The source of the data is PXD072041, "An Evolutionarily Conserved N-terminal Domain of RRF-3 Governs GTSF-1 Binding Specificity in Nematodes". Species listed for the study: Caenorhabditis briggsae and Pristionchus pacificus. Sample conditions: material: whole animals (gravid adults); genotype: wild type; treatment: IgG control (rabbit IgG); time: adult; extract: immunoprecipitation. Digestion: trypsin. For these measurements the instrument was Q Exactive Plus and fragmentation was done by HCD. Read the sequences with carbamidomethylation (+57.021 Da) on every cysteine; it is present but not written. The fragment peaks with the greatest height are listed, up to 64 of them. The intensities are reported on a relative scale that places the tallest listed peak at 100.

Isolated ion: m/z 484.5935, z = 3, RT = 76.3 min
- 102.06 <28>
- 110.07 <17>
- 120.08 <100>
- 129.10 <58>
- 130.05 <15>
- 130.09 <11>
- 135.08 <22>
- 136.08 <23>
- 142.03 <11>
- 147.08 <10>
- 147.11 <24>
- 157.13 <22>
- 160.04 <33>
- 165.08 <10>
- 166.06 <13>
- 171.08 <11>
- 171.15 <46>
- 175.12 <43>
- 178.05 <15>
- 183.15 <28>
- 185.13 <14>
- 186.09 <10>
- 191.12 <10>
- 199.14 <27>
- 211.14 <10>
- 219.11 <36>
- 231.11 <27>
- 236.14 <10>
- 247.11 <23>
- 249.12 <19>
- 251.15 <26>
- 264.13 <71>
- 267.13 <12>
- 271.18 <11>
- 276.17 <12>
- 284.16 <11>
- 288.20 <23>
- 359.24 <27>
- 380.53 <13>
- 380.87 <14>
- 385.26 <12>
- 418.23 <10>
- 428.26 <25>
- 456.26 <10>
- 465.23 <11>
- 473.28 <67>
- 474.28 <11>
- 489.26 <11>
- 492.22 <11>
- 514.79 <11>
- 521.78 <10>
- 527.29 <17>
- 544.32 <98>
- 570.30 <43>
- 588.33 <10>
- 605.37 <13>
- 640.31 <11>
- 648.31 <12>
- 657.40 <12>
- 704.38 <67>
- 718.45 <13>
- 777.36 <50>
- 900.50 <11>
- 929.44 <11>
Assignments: a1 at 102.06, immonium F at 120.08, y1 at 175.12, a2 at 249.12, y2-17 at 271.18, y2 at 288.20, y3 at 359.24, y4-17 at 456.26, y4 at 473.28, y9(2+) at 514.79, y5-17 at 527.29, y5 at 544.32, y10(2+) at 588.33, b5-18 at 648.31, y6 at 657.40, b6-18 at 777.36, y8 at 900.50
Call: EFFKNELANAIR
Probability correct: 0.99
Also possible: none
Modified residues: none
Elemental formula: C66H102N18O19